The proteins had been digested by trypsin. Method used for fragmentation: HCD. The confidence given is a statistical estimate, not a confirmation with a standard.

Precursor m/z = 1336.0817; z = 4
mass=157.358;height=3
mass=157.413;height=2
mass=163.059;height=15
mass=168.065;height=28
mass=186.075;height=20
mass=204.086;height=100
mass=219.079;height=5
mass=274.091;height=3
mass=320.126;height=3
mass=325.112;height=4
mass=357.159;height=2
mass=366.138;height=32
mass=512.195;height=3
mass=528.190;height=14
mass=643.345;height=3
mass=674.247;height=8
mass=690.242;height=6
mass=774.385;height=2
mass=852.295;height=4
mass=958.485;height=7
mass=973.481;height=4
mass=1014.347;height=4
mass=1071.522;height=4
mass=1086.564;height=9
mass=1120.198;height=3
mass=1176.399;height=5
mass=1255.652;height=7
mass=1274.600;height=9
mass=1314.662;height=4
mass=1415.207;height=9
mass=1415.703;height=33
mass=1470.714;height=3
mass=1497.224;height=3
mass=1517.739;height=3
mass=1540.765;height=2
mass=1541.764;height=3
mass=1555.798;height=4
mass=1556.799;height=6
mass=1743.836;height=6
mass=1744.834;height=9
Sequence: not identified
Measured neutral mass: 5340.298 Da